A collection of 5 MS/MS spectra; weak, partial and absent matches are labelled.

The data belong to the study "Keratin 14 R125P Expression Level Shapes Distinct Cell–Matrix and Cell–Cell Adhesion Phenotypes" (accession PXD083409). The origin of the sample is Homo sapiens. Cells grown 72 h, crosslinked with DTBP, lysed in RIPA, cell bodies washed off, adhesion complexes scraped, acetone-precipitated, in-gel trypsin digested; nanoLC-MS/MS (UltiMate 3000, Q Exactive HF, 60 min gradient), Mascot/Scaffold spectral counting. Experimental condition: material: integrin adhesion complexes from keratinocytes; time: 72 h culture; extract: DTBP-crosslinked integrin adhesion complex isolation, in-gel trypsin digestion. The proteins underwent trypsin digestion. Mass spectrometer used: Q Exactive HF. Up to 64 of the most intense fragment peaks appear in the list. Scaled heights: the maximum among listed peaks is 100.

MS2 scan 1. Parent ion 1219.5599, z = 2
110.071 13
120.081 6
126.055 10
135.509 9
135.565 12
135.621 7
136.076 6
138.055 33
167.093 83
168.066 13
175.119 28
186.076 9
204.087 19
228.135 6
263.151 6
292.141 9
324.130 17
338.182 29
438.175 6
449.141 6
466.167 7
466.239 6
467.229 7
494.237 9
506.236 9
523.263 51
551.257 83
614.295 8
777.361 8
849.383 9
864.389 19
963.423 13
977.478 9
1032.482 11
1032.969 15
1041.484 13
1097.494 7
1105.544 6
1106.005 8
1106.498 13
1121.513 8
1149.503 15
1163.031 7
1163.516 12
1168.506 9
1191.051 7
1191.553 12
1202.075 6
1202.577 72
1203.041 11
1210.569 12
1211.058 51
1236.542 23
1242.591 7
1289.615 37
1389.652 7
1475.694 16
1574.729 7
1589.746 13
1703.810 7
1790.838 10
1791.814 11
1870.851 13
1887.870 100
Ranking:
* LNEH[+57.0215]PSNNWSPQLSYFEYR	probable
Modifications: carbamidomethylation on H4 | Monoisotopic mass: 2437.1087 Da | Share of listed intensity explained: 71% | Residues the ladder does not order: none
Assignments:
110.071 13 Imm-H
120.081 6 Imm-F
126.055 10 unassigned
135.509 9 unassigned
135.565 12 unassigned
135.621 7 unassigned
136.076 6 Imm-Y
138.055 33 unassigned
167.093 83 unassigned
168.066 13 unassigned
175.119 28 y1
186.076 9 unassigned
204.087 19 unassigned
228.135 6 b2
263.151 6 unassigned
292.141 9 internal H[+57.0215]P
324.130 17 internal EH[+57.0215]
338.182 29 y2
438.175 6 internal NEH[+57.0215]
449.141 6 unassigned
466.167 7 unassigned
466.239 6 unassigned
467.229 7 y3
494.237 9 unassigned
506.236 9 unassigned
523.263 51 a4
551.257 83 b4
614.295 8 y4
777.361 8 y5
849.383 9 b7
864.389 19 y6
963.423 13 b8
977.478 9 y7
1032.482 11 y16-H2O++
1032.969 15 y16-NH3++
1041.484 13 y16++
1097.494 7 y17-NH3++
1105.544 6 y8
1106.005 8 y17++
1106.498 13 y17++ iso1
1121.513 8 a9
1149.503 15 b9
1163.031 7 y18++
1163.516 12 unassigned
1168.506 9 unassigned
1191.051 7 unassigned
1191.553 12 unassigned
1202.075 6 unassigned
1202.577 72 y9
1203.041 11 unassigned
1210.569 12 precursor-H2O++
1211.058 51 precursor-NH3++
1236.542 23 b10
1242.591 7 unassigned
1289.615 37 y10
1389.652 7 unassigned
1475.694 16 y11
1574.729 7 b13
1589.746 13 y12
1703.810 7 y13
1790.838 10 y14
1791.814 11 unassigned
1870.851 13 y15-NH3
1887.870 100 y15

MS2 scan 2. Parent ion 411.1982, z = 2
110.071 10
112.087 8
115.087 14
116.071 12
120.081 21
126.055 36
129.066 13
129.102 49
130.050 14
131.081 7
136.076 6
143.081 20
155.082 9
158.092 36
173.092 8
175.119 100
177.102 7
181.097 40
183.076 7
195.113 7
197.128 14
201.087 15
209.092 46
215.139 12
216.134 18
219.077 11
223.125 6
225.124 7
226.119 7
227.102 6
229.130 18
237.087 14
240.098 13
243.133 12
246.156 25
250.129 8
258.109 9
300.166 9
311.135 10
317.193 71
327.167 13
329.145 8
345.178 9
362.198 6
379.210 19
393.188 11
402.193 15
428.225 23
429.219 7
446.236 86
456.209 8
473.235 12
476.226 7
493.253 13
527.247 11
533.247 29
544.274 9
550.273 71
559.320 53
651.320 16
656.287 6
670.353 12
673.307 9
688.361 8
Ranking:
* [+42.0106]-QTGNGFR	probable
Modifications: acetylation on the N-terminus | Monoisotopic mass: 820.3828 Da | Share of listed intensity explained: 31% | Residues the ladder does not order: G5-F6
Assignments:
110.071 10 unassigned
112.087 8 Imm-R-NH3
115.087 14 unassigned
116.071 12 unassigned
120.081 21 Imm-F
126.055 36 unassigned
129.066 13 unassigned
129.102 49 unassigned
130.050 14 unassigned
131.081 7 unassigned
136.076 6 unassigned
143.081 20 a1
155.082 9 unassigned
158.092 36 y1-NH3
173.092 8 unassigned
175.119 100 y1
177.102 7 unassigned
181.097 40 unassigned
183.076 7 unassigned
195.113 7 unassigned
197.128 14 unassigned
201.087 15 unassigned
209.092 46 unassigned
215.139 12 unassigned
216.134 18 unassigned
219.077 11 unassigned
223.125 6 unassigned
225.124 7 unassigned
226.119 7 unassigned
227.102 6 unassigned
229.130 18 unassigned
237.087 14 unassigned
240.098 13 unassigned
243.133 12 unassigned
246.156 25 unassigned
250.129 8 unassigned
258.109 9 unassigned
300.166 9 unassigned
311.135 10 b3-H2O
317.193 71 unassigned
327.167 13 unassigned
329.145 8 b3
345.178 9 unassigned
362.198 6 unassigned
379.210 19 y3
393.188 11 unassigned
402.193 15 precursor-H2O++
428.225 23 unassigned
429.219 7 unassigned
446.236 86 unassigned
456.209 8 unassigned
473.235 12 unassigned
476.226 7 y4-NH3
493.253 13 y4
527.247 11 unassigned
533.247 29 y5-NH3
544.274 9 unassigned
550.273 71 y5
559.320 53 unassigned
651.320 16 y6
656.287 6 unassigned
670.353 12 unassigned
673.307 9 unassigned
688.361 8 unassigned

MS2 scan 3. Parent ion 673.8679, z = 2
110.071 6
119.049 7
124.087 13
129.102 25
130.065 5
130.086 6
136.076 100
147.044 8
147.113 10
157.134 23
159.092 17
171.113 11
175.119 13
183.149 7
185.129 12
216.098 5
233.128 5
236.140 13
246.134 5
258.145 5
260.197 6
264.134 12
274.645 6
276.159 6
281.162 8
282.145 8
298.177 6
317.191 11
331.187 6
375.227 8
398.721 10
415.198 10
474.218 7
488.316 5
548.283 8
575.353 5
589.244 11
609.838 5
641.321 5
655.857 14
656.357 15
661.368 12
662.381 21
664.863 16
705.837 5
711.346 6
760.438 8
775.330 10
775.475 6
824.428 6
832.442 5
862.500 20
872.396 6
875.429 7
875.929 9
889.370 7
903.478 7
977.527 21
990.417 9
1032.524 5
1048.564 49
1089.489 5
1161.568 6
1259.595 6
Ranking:
* [+42.0106]-QKADSLSSLVTR	favoured
* QK[+42.0106]ADSLSSLVTR	outside chance
These differ only in where the modification sits.
Assignments for the first candidate:
110.071 6 unassigned
119.049 7 unassigned
124.087 13 unassigned
129.102 25 unassigned
130.065 5 unassigned
130.086 6 unassigned
136.076 100 unassigned
147.044 8 unassigned
147.113 10 unassigned
157.134 23 unassigned
159.092 17 unassigned
171.113 11 unassigned
175.119 13 y1
183.149 7 unassigned
185.129 12 unassigned
216.098 5 unassigned
233.128 5 unassigned
236.140 13 unassigned
246.134 5 unassigned
258.145 5 unassigned
260.197 6 unassigned
264.134 12 unassigned
274.645 6 unassigned
276.159 6 unassigned
281.162 8 b2-H2O
282.145 8 b2-NH3
298.177 6 unassigned
317.191 11 unassigned
331.187 6 unassigned
375.227 8 unassigned
398.721 10 unassigned
415.198 10 unassigned
474.218 7 unassigned
488.316 5 y4
548.283 8 unassigned
575.353 5 y5
589.244 11 unassigned
609.838 5 unassigned
641.321 5 unassigned
655.857 14 unassigned
656.357 15 unassigned
661.368 12 unassigned
662.381 21 y6
664.863 16 precursor-H2O++
705.837 5 unassigned
711.346 6 unassigned
760.438 8 unassigned
775.330 10 unassigned
775.475 6 y7
824.428 6 unassigned
832.442 5 unassigned
862.500 20 y8
872.396 6 unassigned
875.429 7 unassigned
875.929 9 unassigned
889.370 7 unassigned
903.478 7 unassigned
977.527 21 y9
990.417 9 unassigned
1032.524 5 unassigned
1048.564 49 y10
1089.489 5 unassigned
1161.568 6 unassigned
1259.595 6 unassigned

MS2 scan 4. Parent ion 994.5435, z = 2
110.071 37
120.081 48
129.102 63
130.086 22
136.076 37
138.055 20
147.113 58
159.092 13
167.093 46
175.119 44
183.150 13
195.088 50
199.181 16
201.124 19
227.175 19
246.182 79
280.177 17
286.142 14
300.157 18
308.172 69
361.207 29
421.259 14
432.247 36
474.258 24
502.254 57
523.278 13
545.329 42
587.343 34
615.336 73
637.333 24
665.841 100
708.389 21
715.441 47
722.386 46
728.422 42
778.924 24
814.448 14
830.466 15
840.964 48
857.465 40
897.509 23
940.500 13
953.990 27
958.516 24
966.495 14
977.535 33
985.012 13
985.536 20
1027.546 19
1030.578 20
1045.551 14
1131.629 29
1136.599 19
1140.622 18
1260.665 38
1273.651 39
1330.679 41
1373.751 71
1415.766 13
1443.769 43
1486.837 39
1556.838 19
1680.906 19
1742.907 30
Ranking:
* GHLH[+57.0215]LLETSIDGILADVK	probable
Modifications: carbamidomethylation on H4 | Monoisotopic mass: 1987.0738 Da | Share of listed intensity explained: 85% | Residues the ladder does not order: G1-H2
Assignments:
110.071 37 Imm-H
120.081 48 unassigned
129.102 63 y1-H2O
130.086 22 y1-NH3
136.076 37 unassigned
138.055 20 unassigned
147.113 58 y1
159.092 13 unassigned
167.093 46 a2
175.119 44 unassigned
183.150 13 unassigned
195.088 50 b2
199.181 16 internal LL-CO
201.124 19 internal SI
227.175 19 internal LL
246.182 79 y2
280.177 17 a3
286.142 14 internal IDG
300.157 18 internal LAD
308.172 69 b3
361.207 29 y3
421.259 14 internal LH[+57.0215]L
432.247 36 y4
474.258 24 a4
502.254 57 b4
523.278 13 b9++
545.329 42 y5
587.343 34 a5
615.336 73 b5
637.333 24 b11++
665.841 100 b12++
708.389 21 unassigned
715.441 47 y7
722.386 46 b13++
728.422 42 b6
778.924 24 b14++
814.448 14 b15++
830.466 15 y8
840.964 48 y15++
857.465 40 b7
897.509 23 y16++
940.500 13 b8-H2O
953.990 27 unassigned
958.516 24 b8
966.495 14 unassigned
977.535 33 unassigned
985.012 13 unassigned
985.536 20 precursor-H2O++
1027.546 19 b9-H2O
1030.578 20 y10
1045.551 14 b9
1131.629 29 y11
1136.599 19 unassigned
1140.622 18 b10-H2O
1260.665 38 y12
1273.651 39 b11
1330.679 41 b12
1373.751 71 y13
1415.766 13 a13
1443.769 43 b13
1486.837 39 y14
1556.838 19 b14
1680.906 19 y15
1742.907 30 b16

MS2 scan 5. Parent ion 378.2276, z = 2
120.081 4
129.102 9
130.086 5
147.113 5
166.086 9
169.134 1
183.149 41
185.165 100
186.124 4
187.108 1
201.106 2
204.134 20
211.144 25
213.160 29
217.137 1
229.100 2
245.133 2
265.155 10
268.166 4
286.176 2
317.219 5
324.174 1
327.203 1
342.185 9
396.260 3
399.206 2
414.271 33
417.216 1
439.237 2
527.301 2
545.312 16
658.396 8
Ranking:
* PLMPLGK	secure
Modifications: none | Monoisotopic mass: 754.4411 Da | Share of listed intensity explained: 55% | Residues the ladder does not order: none
Assignments:
120.081 4 unassigned
129.102 9 y1-H2O
130.086 5 y1-NH3
147.113 5 y1
166.086 9 unassigned
169.134 1 unassigned
183.149 41 a2
185.165 100 unassigned
186.124 4 y2-H2O
187.108 1 y2-NH3
201.106 2 internal MP-CO
204.134 20 y2
211.144 25 b2
213.160 29 unassigned
217.137 1 internal LM-CO
229.100 2 internal MP
245.133 2 internal LM
265.155 10 unassigned
268.166 4 internal PLG
286.176 2 unassigned
317.219 5 y3
324.174 1 b3-H2O
327.203 1 unassigned
342.185 9 b3
396.260 3 y4-H2O
399.206 2 internal MPLG
414.271 33 y4
417.216 1 unassigned
439.237 2 b4
527.301 2 unassigned
545.312 16 y5
658.396 8 y6